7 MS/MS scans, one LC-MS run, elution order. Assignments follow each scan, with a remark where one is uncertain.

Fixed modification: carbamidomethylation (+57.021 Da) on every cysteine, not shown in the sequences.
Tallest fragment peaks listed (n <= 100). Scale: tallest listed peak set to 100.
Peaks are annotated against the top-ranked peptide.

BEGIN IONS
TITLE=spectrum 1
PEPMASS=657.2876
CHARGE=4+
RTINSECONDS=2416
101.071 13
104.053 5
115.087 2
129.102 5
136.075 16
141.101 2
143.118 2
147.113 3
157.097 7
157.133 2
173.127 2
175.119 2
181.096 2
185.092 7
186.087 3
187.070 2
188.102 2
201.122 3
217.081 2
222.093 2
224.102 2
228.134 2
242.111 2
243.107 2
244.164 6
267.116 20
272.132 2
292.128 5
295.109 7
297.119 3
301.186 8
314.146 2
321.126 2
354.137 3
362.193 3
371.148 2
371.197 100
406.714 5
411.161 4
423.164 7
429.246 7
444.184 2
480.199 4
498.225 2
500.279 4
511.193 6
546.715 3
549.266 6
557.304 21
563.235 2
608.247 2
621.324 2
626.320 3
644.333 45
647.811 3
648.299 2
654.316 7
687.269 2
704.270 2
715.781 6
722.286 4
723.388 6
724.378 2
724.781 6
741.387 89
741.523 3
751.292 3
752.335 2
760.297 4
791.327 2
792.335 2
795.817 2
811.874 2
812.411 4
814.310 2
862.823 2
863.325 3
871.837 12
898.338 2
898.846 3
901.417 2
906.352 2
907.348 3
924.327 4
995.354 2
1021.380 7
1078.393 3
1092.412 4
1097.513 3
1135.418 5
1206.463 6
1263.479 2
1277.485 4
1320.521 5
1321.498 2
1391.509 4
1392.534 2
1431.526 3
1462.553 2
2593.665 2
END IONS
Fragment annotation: 147.113: y1 +K; 244.164: y2 +P; 301.186: y3 +G; 429.246: y5 +GA; 500.279: y6 +A; 557.304: y7 +G; 644.333: y8 +S; 741.387: y9 +P; 371.197: y9^2+; 812.411: y10 +A; 406.714: y10^2+; 295.109: b2 +MY; 423.164: b3 +Q; 608.247: b6 +GGA; 722.286: b8 +GG; 814.310: b17^2+; 871.837: b18^2+ +D; 907.348: b19^2+ +A; 129.102: y1-18; 626.320: y8-18; 723.388: y9-18; 362.193: y9-18^2+; 704.270: b8-18; 862.823: b18-18^2+; 863.325: b18-17^2+; 898.338: b19-18^2+; 898.846: b19-17^2+; 267.116: a2; 157.097: int. PS-28; 185.092: int. PS; 186.087: int. QG; 187.070: int. AD; 224.102: int. PSG-18; 242.111: int. PSG; 243.107: int. QGG; 292.128: int. YQ; 314.146: int. QGGA; 101.071: immonium Q; 104.053: immonium M; 136.075: immonium Y
Proposed sequence: MYQGGAGGPPTGHADDDDAAPSGAGAGPK as its M+1 isotope
Probability correct: 0.99

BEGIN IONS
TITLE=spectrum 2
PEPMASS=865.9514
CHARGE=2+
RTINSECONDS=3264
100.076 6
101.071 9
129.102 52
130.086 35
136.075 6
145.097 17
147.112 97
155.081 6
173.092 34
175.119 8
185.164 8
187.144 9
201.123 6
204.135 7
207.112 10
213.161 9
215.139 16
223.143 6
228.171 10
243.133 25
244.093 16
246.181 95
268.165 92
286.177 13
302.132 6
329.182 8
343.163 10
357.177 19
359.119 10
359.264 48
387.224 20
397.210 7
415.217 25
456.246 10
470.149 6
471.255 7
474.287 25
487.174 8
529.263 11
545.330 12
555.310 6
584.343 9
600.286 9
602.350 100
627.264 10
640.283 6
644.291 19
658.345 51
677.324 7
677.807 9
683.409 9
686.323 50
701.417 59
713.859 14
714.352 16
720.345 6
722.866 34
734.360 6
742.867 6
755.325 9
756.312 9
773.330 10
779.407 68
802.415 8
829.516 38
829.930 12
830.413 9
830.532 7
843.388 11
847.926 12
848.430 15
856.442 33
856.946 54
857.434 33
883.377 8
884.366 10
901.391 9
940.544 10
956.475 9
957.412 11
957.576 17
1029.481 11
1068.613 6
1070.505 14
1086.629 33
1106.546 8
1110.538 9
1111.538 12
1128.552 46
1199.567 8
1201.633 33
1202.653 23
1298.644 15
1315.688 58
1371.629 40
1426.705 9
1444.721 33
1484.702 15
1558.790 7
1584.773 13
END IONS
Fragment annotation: 147.112: y1 +K; 246.181: y2 +V; 359.264: y3 +I; 474.287: y4 +D; 545.330: y5 +A; 602.350: y6 +G; 701.417: y7 +V; 829.516: y8 +K; 957.576: y9 +Q; 1086.629: y10 +E; 1201.633: y11 +D; 1315.688: y12 +N; 658.345: y12^2+; 1444.721: y13 +E; 722.866: y13^2+; 779.407: y14^2+ +L; 829.930: y15^2+ +T; 173.092: b2 +AT; 286.177: b3 +L; 415.217: b4 +E; 529.263: b5 +N; 644.291: b6 +D; 773.330: b7 +E; 901.391: b8 +Q; 1029.481: b9 +K; 1128.552: b10 +V; 1371.629: b13 +GAD; 686.323: b13^2+; 1484.702: b14 +I; 742.867: b14^2+; 129.102: y1-18; 130.086: y1-17; 228.171: y2-18; 584.343: y6-18; 683.409: y7-18; 940.544: y9-17; 1068.613: y10-18; 1298.644: y12-17; 1426.705: y13-18; 713.859: y13-18^2+; 714.352: y13-17^2+; 155.081: b2-18; 268.165: b3-18; 397.210: b4-18; 627.264: b6-17; 755.325: b7-18; 756.312: b7-17; 883.377: b8-18; 884.366: b8-17; 1110.538: b10-18; 1111.538: b10-17; 677.324: b13-18^2+; 677.807: b13-17^2+; 734.360: b14-17^2+; 145.097: a2; 387.224: a4; 856.442: parent-18^2+; 856.946: parent-17^2+; 185.164: int. IV-28; 187.144: int. TL-28; 213.161: int. IV; 215.139: int. TL; 243.133: int. LE; 244.093: int. EN; 343.163: int. VGAD; 357.177: int. LEN; 359.119: int. END; 487.174: int. NDEQ; 101.071: immonium Q
Proposed sequence: ATLENDEQKVGADIVK as its M+1 isotope
Probability correct: 0.99

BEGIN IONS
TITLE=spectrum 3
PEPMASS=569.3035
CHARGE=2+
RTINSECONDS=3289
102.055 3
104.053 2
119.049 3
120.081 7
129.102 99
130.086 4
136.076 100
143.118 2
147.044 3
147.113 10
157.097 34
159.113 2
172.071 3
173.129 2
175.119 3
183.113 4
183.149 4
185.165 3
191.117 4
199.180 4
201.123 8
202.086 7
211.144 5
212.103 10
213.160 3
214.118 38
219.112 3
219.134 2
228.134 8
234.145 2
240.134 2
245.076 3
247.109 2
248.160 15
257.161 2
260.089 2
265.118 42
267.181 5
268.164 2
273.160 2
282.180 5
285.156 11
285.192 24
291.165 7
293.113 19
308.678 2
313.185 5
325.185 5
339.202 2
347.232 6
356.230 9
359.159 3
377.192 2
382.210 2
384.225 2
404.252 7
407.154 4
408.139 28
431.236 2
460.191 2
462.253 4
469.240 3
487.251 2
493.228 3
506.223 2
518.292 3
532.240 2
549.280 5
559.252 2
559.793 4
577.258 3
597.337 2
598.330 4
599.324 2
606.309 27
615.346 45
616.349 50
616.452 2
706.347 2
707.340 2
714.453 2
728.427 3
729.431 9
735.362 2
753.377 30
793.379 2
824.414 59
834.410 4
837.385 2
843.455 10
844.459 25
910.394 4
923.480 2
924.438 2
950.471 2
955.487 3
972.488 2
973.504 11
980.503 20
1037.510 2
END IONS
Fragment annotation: 147.113: y1 +K; 248.160: y2 +T; 347.232: y3 +V; 462.253: y4 +D; 606.309: y6 +GS; 753.377: y7 +F; 377.192: y7^2+; 824.414: y8 +A; 923.480: y9 +V; 980.503: y10 +G; 157.097: b2 +GV; 214.118: b3 +G; 313.185: b4 +V; 384.225: b5 +A; 130.086: y1-17; 735.362: y7-18; 129.102: a2; 285.192: a4; 356.230: a5; 559.793: parent-18^2+; 228.134: int. GVA; 260.089: int. GSD; 359.159: int. GSDV; 407.154: int. FGSD; 120.081: immonium F
Proposed sequence: GVGVAFGSDVTK as its M+1 isotope
Probability correct: 0.99

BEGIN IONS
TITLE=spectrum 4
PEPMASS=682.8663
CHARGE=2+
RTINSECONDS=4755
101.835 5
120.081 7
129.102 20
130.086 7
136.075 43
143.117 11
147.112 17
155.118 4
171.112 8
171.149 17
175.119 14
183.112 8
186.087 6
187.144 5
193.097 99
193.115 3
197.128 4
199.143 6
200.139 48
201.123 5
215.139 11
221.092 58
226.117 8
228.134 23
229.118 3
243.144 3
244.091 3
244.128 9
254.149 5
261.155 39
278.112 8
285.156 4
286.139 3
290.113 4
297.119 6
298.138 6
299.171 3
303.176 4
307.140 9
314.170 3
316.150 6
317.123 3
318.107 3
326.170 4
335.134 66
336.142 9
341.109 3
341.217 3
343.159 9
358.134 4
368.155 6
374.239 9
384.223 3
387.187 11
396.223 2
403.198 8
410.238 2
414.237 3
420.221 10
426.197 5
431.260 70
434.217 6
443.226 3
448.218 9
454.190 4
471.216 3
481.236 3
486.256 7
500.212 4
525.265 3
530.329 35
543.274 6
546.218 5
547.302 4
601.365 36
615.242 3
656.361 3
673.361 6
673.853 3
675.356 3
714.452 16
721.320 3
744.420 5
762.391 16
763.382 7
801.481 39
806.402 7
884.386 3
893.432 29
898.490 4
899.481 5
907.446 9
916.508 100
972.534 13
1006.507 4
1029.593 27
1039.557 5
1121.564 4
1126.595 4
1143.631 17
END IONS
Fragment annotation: 147.112: y1 +K; 261.155: y2 +N; 374.239: y3 +L; 431.260: y4 +G; 530.329: y5 +V; 601.365: y6 +A; 714.452: y7 +L; 801.481: y8 +S; 916.508: y9 +D; 1029.593: y10 +I; 1143.631: y11 +N; 221.092: b2 +GY; 335.134: b3 +N; 448.218: b4 +I; 129.102: y1-18; 130.086: y1-17; 243.144: y2-18; 244.128: y2-17; 414.237: y4-17; 898.490: y9-18; 899.481: y9-17; 317.123: b3-18; 318.107: b3-17; 546.218: b5-17; 193.097: a2; 307.140: a3; 420.221: a4; 673.361: parent-18^2+; 673.853: parent-17^2+; 143.117: int. AV-28; 171.112: int. AV; 183.112: int. SL-18; 200.139: int. NI-28; 201.123: int. SL; 228.134: int. NI; 229.118: int. ID; 278.112: int. YN; 285.156: int. GLN; 298.138: int. IDS-18; 316.150: int. IDS; 341.217: int. LAVG; 343.159: int. NID; 384.223: int. VGLN; 387.187: int. DSLA; 136.075: immonium Y
Proposed sequence: GYNIDSLAVGLNK as its M+1 isotope
Probability correct: 0.99

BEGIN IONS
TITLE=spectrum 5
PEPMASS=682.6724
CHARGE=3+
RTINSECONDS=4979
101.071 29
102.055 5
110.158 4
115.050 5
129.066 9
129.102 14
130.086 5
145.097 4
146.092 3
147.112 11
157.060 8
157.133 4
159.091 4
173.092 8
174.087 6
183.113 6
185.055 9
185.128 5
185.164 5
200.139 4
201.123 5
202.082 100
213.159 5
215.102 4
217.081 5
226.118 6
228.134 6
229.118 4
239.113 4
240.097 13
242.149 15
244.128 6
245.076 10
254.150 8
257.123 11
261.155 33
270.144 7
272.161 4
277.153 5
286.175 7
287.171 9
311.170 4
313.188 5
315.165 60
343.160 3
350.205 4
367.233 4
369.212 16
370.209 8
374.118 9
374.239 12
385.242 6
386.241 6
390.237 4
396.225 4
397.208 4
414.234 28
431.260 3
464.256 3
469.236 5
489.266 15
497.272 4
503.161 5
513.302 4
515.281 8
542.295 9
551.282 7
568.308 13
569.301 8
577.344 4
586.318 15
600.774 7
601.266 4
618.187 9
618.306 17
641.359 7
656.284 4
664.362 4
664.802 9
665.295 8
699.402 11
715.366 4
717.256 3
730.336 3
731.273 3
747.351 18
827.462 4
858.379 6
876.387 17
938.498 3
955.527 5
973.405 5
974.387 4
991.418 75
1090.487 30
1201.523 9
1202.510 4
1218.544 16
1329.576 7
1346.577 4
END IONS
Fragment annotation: 147.112: y1 +K; 261.155: y2 +N; 374.239: y3 +I; 489.266: y4 +D; 618.306: y5 +E; 747.351: y6 +E; 876.387: y7 +E; 991.418: y8 +D; 1090.487: y9 +V; 1218.544: y10 +Q; 202.082: b2 +SN; 315.165: b3 +L; 414.234: b4 +V; 515.281: b5 +T; 586.318: b6 +A; 699.402: b7 +L; 827.462: b8 +Q; 955.527: b9 +Q; 129.102: y1-18; 130.086: y1-17; 244.128: y2-17; 858.379: y7-18; 973.405: y8-18; 974.387: y8-17; 1201.523: y10-17; 600.774: y10-18^2+; 601.266: y10-17^2+; 1329.576: y11-17; 664.802: y11-18^2+; 665.295: y11-17^2+; 185.055: b2-17; 396.225: b4-18; 397.208: b4-17; 497.272: b5-18; 568.308: b6-18; 938.498: b9-17; 174.087: a2; 287.171: a3; 386.241: a4; 145.097: int. TA-28; 157.133: int. AL-28; 173.092: int. TA; 183.113: int. VT-18; 185.128: int. AL; 185.164: int. LV-28; 200.139: int. NL-28; 201.123: int. VT; 213.159: int. LV; 215.102: int. VD; 217.081: int. DE-28; 228.134: int. NL; 229.118: int. DI; 242.149: int. LQ; 245.076: int. DE; 254.150: int. VTA-18; 257.123: int. QQ; 272.161: int. VTA; 286.175: int. TAL; 313.188: int. ALQ; 343.160: int. QVD; 370.209: int. LQQ; 374.118: int. DEE; 385.242: int. LVTA; 503.161: int. DEEE; 101.071: immonium Q; 102.055: immonium E
Proposed sequence: SNLVTALQQVDEEEDINK as its M+1 isotope
Probability correct: 0.99

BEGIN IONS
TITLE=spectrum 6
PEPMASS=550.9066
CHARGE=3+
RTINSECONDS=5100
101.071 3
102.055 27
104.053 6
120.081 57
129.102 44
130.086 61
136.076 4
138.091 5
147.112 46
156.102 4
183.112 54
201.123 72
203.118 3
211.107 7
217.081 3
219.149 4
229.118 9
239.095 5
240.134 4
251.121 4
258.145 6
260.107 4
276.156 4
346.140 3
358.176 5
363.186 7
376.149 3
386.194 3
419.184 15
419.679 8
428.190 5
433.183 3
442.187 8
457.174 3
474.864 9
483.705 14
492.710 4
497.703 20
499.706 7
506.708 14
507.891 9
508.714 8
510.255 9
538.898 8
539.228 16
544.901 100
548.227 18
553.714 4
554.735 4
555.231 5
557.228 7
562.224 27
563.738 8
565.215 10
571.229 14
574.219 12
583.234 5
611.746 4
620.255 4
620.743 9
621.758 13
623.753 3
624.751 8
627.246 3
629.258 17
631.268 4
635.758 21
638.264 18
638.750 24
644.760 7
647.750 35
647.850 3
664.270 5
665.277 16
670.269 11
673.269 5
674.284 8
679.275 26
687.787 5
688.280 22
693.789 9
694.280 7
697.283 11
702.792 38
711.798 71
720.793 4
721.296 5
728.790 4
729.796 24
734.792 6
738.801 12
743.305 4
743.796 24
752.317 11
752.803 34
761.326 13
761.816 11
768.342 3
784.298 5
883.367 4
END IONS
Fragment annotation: -
Proposed sequence: no reliable match

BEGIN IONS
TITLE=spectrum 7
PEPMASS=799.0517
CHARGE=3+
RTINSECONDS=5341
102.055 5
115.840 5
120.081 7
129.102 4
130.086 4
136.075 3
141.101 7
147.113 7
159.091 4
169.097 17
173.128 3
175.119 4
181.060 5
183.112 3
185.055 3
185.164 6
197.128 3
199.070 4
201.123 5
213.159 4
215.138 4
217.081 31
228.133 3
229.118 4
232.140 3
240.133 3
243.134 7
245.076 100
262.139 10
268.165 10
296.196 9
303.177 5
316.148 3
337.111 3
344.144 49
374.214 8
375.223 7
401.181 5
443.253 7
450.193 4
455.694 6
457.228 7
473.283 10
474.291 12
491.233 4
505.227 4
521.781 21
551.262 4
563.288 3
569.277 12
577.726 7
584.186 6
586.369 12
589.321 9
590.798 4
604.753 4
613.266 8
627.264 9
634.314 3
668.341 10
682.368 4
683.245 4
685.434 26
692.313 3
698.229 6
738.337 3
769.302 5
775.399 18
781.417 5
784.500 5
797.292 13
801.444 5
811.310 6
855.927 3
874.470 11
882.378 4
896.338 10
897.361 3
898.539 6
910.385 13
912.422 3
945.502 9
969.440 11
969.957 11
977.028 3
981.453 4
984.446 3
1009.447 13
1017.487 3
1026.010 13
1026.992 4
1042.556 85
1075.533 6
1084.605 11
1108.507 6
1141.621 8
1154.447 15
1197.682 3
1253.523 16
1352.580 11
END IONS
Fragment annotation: 147.113: y1 +K; 262.139: y2 +D; 375.223: y3 +L; 474.291: y4 +V; 589.321: y5 +D; 775.399: y6 +W; 874.470: y7 +V; 945.502: y8 +A; 1042.556: y9 +P; 521.781: y9^2+; 1141.621: y10 +V; 1026.010: y18^2+; 1075.533: y19^2+ +V; 245.076: b2 +DE; 344.144: b3 +V; 457.228: b4 +I; 1154.447: b10; 577.726: b10^2+; 1253.523: b11 +V; 627.264: b11^2+; 1352.580: b12 +V; 129.102: y1-18; 130.086: y1-17; 1017.487: y18-17^2+; 217.081: a2; 316.148: a3; 141.101: int. PA-28; 169.097: int. PA; 185.164: int. VI-28; 197.128: int. VP; 201.123: int. EV-28; 213.159: int. VI; 228.133: int. IN; 229.118: int. EV; 268.165: int. VPA; 296.196: int. VVP; 401.181: int. VWD; 668.341: int. PAVWDV; 102.055: immonium E; 159.091: immonium W
Proposed sequence: DEVINCDGHNVVPAVWDVLDK as its M+1 isotope
Probability correct: 0.99

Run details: The sample analysed here came from Marchantia polymorpha. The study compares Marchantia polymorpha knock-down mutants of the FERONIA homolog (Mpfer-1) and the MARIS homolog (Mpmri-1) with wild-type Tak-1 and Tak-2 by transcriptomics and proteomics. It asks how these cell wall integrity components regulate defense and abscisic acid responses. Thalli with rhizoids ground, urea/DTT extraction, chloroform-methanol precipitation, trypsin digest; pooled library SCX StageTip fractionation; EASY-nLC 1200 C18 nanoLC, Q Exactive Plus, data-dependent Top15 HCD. Recorded for this sample: run type: fraction series; material: thallus with rhizoids; pooled conditions: Tak-1, Tak-2, Mpfer-1, Mpmri-1; extract: strong cation exchange fractionation; fraction: SCX fraction 5. Protein cleavage by trypsin. MS/MS on Q Exactive Plus, fragmentation by HCD.